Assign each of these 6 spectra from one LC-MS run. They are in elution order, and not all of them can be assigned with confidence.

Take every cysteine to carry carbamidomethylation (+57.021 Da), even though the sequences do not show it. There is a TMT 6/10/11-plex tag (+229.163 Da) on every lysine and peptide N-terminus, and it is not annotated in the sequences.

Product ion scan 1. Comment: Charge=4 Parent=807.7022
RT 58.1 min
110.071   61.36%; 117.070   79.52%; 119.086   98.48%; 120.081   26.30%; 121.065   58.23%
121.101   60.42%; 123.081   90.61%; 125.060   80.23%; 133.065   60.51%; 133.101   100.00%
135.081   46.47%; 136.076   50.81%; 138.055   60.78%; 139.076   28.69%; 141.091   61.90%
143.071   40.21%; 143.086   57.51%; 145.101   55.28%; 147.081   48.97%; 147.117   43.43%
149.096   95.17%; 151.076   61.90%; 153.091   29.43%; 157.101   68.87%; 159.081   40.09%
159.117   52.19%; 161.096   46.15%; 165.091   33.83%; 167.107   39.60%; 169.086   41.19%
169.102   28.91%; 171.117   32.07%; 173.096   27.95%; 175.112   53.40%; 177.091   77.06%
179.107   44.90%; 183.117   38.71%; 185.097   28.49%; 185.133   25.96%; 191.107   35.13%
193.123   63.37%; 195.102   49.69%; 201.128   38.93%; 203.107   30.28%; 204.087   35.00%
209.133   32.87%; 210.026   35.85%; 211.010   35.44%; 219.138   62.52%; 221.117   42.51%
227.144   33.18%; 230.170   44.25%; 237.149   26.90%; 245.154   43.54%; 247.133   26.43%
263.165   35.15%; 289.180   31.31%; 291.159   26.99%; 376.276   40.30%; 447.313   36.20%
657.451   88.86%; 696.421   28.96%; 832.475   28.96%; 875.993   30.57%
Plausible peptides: {"YDNSLKIVSNASCTTNCLAPLAK": "90%"}
Formula: C131[13C]12H238N33[15N]3O43S2
Calculated mass: 3226.7299 Da
Bond coverage: 6 of 22
Residues whose order the peaks leave open: Y1-V8, S9-A11, C13-A19, P20-L21
Assigned peaks: 136.076: Y immonium, 230.170: cleaved tag, 376.276: y1, 447.313: y2, 657.451: y4, 696.421: b8 2+, 832.475: b11 2+, 875.993: b12 2+

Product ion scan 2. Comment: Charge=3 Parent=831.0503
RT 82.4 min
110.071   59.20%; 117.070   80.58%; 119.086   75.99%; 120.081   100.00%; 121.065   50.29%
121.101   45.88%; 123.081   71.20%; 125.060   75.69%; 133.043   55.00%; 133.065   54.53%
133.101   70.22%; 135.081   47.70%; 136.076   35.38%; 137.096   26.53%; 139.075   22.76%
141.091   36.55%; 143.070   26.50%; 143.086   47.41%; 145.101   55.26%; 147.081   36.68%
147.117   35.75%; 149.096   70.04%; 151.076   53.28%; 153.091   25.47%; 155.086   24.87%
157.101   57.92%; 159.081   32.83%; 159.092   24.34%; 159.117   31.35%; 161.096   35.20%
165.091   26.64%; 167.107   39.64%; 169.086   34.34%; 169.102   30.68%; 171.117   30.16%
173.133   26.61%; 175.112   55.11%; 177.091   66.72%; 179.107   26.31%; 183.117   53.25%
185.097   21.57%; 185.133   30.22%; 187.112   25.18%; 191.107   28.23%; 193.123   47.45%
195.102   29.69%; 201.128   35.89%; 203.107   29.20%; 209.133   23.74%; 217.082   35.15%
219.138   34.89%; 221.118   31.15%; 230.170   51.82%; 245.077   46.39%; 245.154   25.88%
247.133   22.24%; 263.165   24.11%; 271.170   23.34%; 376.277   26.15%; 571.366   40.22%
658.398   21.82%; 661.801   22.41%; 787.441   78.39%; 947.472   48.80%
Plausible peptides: {"LVESECCQSSLVEMIFSED": "60%"}
Assigned peaks: 120.081: F immonium, 133.043: C(cam) immonium, 230.170: cleaved tag, 245.077: y2-H2O, 571.366: b3, 658.398: b4, 787.441: b5, 947.472: b6

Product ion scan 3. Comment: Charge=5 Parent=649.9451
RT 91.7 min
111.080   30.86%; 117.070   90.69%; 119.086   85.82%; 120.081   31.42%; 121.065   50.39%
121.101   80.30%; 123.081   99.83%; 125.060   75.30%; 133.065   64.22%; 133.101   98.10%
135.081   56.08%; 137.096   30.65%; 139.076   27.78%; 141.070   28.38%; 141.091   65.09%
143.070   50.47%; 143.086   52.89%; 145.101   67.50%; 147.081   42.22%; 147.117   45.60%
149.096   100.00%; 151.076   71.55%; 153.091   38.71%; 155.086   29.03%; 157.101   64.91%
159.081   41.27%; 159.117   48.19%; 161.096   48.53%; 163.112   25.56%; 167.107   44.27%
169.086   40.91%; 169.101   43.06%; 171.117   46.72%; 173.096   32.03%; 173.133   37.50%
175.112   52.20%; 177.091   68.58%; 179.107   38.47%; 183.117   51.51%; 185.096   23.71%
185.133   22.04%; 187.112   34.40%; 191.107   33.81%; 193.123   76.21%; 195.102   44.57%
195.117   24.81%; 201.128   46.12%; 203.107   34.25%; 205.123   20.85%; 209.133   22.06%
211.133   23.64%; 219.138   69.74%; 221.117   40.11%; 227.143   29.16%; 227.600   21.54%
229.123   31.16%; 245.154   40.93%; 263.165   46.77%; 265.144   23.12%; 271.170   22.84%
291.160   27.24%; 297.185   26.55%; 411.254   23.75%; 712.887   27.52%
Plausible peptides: {"WLLAAAGVEFEEEFLETREQYEK": "60%"}
Assigned peaks: 120.081: F immonium, 712.887: y9 2+

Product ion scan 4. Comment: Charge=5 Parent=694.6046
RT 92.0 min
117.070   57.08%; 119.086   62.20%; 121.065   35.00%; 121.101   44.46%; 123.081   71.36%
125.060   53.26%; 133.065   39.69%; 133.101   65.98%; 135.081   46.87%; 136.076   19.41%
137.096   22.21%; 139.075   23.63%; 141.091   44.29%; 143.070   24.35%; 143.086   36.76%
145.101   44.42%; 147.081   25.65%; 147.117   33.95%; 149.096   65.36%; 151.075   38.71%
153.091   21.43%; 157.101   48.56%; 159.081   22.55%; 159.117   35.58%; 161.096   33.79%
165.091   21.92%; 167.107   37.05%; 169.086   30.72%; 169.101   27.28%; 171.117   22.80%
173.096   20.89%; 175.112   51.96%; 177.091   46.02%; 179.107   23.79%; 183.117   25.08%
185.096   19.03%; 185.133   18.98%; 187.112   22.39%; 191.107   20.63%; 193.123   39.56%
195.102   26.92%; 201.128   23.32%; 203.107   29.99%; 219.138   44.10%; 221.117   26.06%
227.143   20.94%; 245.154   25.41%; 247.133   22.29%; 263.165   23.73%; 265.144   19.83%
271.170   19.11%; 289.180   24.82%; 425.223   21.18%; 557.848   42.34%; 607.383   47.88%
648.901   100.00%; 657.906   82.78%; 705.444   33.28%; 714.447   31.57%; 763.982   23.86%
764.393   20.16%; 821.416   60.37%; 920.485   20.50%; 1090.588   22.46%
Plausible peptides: {"KEVVEAVTIVETPPMVVVGIVGYVETPR": "90%"}
Formula: C153[13C]8H268N34[15N]2O45S
Calculated mass: 3467.9719 Da
Bond coverage: 10 of 27
Residues whose order the peaks leave open: K1-A6, E11-V18, G19-I20, Y23-E25, T26-R28
Assigned peaks: 136.076: Y immonium, 187.112: y3 2+, 425.223: internal-PPMV, 557.848: b6 2+, 607.383: b7 2+, 648.901: b8-H2O 2+, 657.906: b8 2+, 705.444: b9-H2O 2+, 714.447: b9 2+, 763.982: b10 2+, 764.393: y6, 821.416: y7, 920.485: y8, 1090.588: y10

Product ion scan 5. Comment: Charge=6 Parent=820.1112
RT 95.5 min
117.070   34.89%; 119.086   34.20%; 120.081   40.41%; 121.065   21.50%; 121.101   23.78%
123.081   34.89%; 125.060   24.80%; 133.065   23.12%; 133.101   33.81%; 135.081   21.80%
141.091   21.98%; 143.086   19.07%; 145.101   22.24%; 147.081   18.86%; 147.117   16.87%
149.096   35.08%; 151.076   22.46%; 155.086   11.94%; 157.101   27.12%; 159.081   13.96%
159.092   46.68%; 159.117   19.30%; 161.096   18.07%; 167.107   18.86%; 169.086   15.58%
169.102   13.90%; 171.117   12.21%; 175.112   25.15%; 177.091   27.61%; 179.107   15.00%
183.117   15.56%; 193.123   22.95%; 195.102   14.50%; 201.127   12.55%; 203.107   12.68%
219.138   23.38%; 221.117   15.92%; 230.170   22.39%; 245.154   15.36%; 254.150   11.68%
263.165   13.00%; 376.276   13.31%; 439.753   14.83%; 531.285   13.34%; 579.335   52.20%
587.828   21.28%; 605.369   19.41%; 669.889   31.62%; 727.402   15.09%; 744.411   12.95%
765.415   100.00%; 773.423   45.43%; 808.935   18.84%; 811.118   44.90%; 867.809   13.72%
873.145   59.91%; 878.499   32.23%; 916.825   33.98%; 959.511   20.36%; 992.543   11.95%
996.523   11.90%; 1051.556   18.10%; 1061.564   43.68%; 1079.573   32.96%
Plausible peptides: {"YSVWIGGSILASLSTFQQMWISKQEYDESGPSIVHRK": "90%"}
Formula: C216[13C]12H351N52[15N]3O63S
Calculated mass: 4914.5987 Da
Bond coverage: 16 of 36
Residues whose order the peaks leave open: Y1-V3, I9-Q17, K23-E25, S29-R36
Assigned peaks: 120.081: F immonium, 159.092: W immonium, 230.170: cleaved tag, 376.276: y1, 579.335: b3, 605.369: y9 2+, 669.889: y10 2+, 727.402: y11 2+, 744.411: y15 3+, 765.415: b4, 773.423: y16 3+, 808.935: y12 2+, 811.118: y17 3+, 873.145: y18 3+, 878.499: b5, 916.825: y19 3+, 959.511: y20 3+, 992.543: b7, 1061.564: b8-H2O, 1079.573: b8

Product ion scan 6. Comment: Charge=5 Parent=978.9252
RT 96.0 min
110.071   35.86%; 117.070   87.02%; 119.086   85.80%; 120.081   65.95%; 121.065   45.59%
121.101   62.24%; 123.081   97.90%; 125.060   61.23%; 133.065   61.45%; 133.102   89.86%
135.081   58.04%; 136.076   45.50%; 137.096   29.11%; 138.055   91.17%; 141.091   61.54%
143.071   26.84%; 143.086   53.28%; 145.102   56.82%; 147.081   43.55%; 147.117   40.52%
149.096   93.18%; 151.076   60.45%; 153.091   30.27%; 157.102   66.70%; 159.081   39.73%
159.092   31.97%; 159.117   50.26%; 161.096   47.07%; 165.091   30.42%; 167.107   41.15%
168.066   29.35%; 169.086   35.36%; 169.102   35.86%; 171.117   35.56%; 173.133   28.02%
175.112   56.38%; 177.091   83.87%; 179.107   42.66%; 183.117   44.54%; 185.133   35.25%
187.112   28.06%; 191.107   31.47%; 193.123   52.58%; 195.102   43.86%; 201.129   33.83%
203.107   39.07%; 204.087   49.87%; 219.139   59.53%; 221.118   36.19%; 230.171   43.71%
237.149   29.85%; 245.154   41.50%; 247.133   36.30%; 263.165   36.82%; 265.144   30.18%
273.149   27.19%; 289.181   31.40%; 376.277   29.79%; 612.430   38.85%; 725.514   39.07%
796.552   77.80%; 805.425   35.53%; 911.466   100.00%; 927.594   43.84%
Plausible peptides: {"VLGILAMIDEGETDWKVIAINVDDPDAANYKDISDVER": "60%"}
Assigned peaks: 136.076: Y immonium, 159.092: W immonium, 230.171: cleaved tag, 612.430: b4, 725.514: b5, 796.552: b6, 805.425: y12 2+, 911.466: y14 2+, 927.594: b7

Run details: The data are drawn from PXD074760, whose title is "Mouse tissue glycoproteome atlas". Organism(s): Mus musculus. Sample details: strain: C57BL/6N; material: small intestine; extract: glycopeptide enriched (ZIC-HILIC); sex: 5 male and 5 female mice plus pooled reference in one TMT set. Cleavage enzyme: trypsin. Instrument: Orbitrap Exploris 240, HCD.